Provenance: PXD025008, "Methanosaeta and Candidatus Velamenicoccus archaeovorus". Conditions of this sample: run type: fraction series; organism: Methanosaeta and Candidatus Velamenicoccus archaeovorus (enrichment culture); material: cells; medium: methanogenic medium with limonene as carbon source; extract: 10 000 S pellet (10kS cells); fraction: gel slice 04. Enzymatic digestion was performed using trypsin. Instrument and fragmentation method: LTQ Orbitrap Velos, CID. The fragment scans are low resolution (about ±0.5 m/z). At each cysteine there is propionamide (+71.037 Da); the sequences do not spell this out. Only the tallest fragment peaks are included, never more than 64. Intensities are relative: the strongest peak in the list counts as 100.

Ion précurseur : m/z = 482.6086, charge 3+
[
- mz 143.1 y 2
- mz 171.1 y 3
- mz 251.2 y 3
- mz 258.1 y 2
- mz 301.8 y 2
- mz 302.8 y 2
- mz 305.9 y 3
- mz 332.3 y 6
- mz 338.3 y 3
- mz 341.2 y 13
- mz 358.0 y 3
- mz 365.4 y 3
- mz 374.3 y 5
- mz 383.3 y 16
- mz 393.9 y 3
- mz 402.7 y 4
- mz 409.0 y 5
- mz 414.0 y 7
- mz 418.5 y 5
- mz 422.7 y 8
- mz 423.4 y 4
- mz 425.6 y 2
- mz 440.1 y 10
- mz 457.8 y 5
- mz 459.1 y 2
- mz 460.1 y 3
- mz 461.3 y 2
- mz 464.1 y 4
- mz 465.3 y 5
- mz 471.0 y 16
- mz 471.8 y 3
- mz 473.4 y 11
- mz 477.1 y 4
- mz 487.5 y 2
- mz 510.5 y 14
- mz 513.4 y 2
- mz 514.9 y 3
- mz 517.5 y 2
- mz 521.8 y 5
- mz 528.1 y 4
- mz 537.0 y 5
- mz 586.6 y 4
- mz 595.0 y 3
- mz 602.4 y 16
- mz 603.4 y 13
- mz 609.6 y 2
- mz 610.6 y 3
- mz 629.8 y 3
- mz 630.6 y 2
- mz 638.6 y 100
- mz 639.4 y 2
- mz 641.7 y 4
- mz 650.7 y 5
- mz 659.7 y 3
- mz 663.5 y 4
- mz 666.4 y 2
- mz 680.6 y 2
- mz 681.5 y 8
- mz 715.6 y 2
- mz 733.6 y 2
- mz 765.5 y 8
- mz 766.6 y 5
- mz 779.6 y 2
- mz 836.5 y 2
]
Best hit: GLSRPVAYDIVQK (99%)
Chemical formula: C65H108N18O19; Precursor mass error: +0.1 ppm; Matched intensity: 47%; Bond coverage: 6 of 12; Neutral mass: 1444.804 Da; Residues whose order the peaks leave open: G1-L2, R4-V6, D9-I10, V11-K13
Fragment matches: 374.3 y3+; 602.4 y5+; 765.5 y6+; 383.3 y6++; 836.5 y7+; 595.0 y10++; 638.6 y11++; 171.1 b2+; 305.9 b6++; 681.5 b7+; 341.2 b7++; 422.7 b8++; 766.6 y6+ 13C